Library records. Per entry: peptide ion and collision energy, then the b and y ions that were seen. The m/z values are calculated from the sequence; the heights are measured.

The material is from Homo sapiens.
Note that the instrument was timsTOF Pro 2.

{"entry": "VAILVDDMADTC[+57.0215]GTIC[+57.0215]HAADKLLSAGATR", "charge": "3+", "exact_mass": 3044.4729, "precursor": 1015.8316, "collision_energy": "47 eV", "MZ": [397.281, 496.349, 562.294, 611.376, 726.403, 857.444, 928.481, 1001.993, 1007.955, 1059.507, 1095.026, 1160.546, 1218.059, 1275.573, 1325.107, 1381.649, 1438.191], "RelativeIntensity": [47, 44, 43, 36, 22, 57, 40, 28, 7, 66, 71, 86, 78, 100, 31, 30, 35], "assignment": ["b4+", "b5+", "y6+", "b6+", "b7+", "b8+", "b9+", "y19++", "b19++", "y20++", "y21++", "y22++", "y23++", "y24++", "y25++", "y26++", "y27++"]}

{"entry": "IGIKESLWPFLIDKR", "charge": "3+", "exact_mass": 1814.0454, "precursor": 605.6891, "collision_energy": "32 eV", "MZ": [303.214, 371.229, 418.241, 444.769, 464.269, 512.795, 531.325, 537.808, 541.334, 586.329, 628.366, 644.409, 699.413, 741.451, 791.477, 851.488, 888.530, 927.530, 1074.609, 1171.651], "RelativeIntensity": [41, 20, 22, 60, 52, 15, 20, 7, 8, 12, 19, 29, 23, 77, 32, 20, 100, 25, 7, 16], "assignment": ["y2+", "b7++", "y3+", "y7++", "b8++", "b9++", "y4+", "y8++", "b5+", "b10++", "b6+", "y5+", "b12++", "b7+", "y6+", "y14++", "y7+", "b8+", "y8+", "b10+"]}

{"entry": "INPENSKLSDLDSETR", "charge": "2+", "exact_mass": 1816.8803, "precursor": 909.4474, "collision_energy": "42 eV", "MZ": [276.167, 454.230, 492.241, 568.273, 655.305, 720.352, 835.379, 896.484, 922.411, 1035.495, 1163.590, 1250.622, 1326.654], "RelativeIntensity": [95, 76, 85, 50, 53, 80, 40, 83, 100, 49, 28, 64, 25], "assignment": ["y2+", "b4+", "y4+", "b5+", "b6+", "y6+", "y7+", "b8+", "y8+", "y9+", "y10+", "y11+", "b12+"]}

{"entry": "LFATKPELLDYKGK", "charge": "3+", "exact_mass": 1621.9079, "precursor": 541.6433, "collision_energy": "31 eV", "MZ": [261.160, 495.293, 531.795, 595.843, 610.320, 646.350, 646.366, 681.885, 723.404, 755.419, 787.435, 836.488, 900.519, 1062.583], "RelativeIntensity": [34, 49, 57, 81, 65, 89, 37, 79, 48, 34, 14, 51, 46, 100], "assignment": ["b2+", "y4+", "y9++", "y10++", "y5+", "b11++", "y11++", "y12++", "y6+", "y13++", "b7+", "y7+", "b8+", "y9+"]}

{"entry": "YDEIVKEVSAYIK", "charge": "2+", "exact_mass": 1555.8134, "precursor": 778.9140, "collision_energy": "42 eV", "MZ": [279.098, 408.140, 494.297, 521.224, 581.329, 620.293, 680.398, 809.440, 877.430, 937.535, 976.499, 1036.604, 1063.531, 1134.568, 1149.688, 1297.631, 1410.715], "RelativeIntensity": [79, 57, 58, 100, 74, 64, 54, 46, 74, 83, 91, 50, 40, 54, 9, 40, 9], "assignment": ["b2+", "b3+", "y4+", "b4+", "y5+", "b5+", "y6+", "y7+", "b7+", "y8+", "b8+", "y9+", "b9+", "b10+", "y10+", "b11+", "b12+"]}

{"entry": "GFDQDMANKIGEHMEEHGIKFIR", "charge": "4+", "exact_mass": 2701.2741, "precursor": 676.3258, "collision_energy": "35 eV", "MZ": [282.187, 288.203, 320.124, 435.271, 435.769, 448.183, 500.290, 563.210, 563.366, 564.812, 630.332, 676.450, 698.861, 733.472, 763.383, 791.893, 848.435, 870.531, 879.330, 912.483, 969.504, 999.573, 1005.023, 1070.543, 1128.057, 1128.616, 1259.656, 1306.573], "RelativeIntensity": [100, 34, 74, 52, 95, 35, 59, 33, 54, 34, 68, 25, 51, 54, 18, 60, 32, 35, 42, 32, 47, 29, 73, 37, 37, 29, 22, 29], "assignment": ["y4++", "y2+", "b3+", "y3+", "y7++", "b4+", "y8++", "b5+", "y4+", "y9++", "y10++", "y5+", "y11++", "y6+", "y12++", "y13++", "y14++", "y7+", "b8+", "y15++", "y16++", "y8+", "y17++", "y18++", "y19++", "y9+", "y10+", "b12+"]}

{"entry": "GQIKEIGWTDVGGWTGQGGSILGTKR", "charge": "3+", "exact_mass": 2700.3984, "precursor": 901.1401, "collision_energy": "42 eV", "MZ": [507.274, 537.307, 556.309, 564.788, 574.367, 587.831, 669.393, 680.870, 737.892, 787.426, 831.505, 843.418, 888.526, 895.463, 912.494, 1013.541, 1016.585, 1017.014, 1064.526, 1073.556, 1073.606, 1128.568, 1174.654, 1227.637], "RelativeIntensity": [73, 66, 60, 74, 64, 80, 71, 17, 58, 48, 100, 8, 35, 53, 21, 68, 35, 65, 34, 53, 22, 20, 44, 40], "assignment": ["b9++", "y11++", "b5+", "b10++", "y5+", "y12++", "b6+", "y13++", "y15++", "y16++", "y8+", "b16++", "y9+", "y18++", "b8+", "b9+", "y10+", "y20++", "b21++", "y21++", "y11+", "b10+", "y12+", "b11+"]}

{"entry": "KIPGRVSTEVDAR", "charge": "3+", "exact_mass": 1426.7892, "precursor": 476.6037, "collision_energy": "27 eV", "MZ": [242.186, 246.156, 361.183, 460.251, 516.775, 534.314, 545.286, 589.294, 591.828, 593.812, 650.354, 690.342, 777.374, 876.442], "RelativeIntensity": [15, 21, 7, 16, 11, 14, 12, 13, 12, 100, 11, 9, 8, 10], "assignment": ["b2+", "y2+", "y3+", "y4+", "y9++", "b10++", "y10++", "y5+", "b11++", "y11++", "y12++", "y6+", "y7+", "y8+"]}

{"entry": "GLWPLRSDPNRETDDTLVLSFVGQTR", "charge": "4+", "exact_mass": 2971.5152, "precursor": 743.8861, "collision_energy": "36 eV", "MZ": [276.167, 404.225, 461.247, 560.315, 560.330, 707.383, 776.404, 794.416, 819.405, 876.919, 907.500, 925.489, 927.442, 983.984, 1006.568, 1022.542, 1024.524, 1033.519, 1090.061, 1125.553, 1133.577, 1207.111], "RelativeIntensity": [55, 100, 44, 37, 42, 38, 49, 94, 24, 44, 52, 32, 69, 73, 47, 35, 43, 76, 42, 38, 42, 71], "assignment": ["y2+", "y3+", "y4+", "y5+", "y10++", "y6+", "y14++", "y7+", "b14++", "b15++", "y8+", "b8+", "b16++", "b17++", "y9+", "b9+", "y18++", "b18++", "b19++", "y20++", "b20++", "b21++"]}

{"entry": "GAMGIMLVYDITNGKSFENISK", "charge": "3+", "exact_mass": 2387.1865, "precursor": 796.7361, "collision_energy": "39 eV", "MZ": [317.128, 430.212, 561.252, 562.291, 674.336, 773.405, 808.402, 824.415, 826.413, 857.936, 914.478, 952.510, 979.998, 1009.531, 1036.540, 1065.051, 1123.574, 1130.571, 1224.622], "RelativeIntensity": [52, 28, 20, 50, 40, 41, 45, 45, 96, 39, 100, 23, 60, 53, 33, 69, 42, 61, 35], "assignment": ["b4+", "b5+", "b6+", "y10++", "b7+", "b8+", "y14++", "y7+", "b16++", "y15++", "y16++", "y8+", "y17++", "y9+", "y18++", "y19++", "y10+", "y20++", "y11+"]}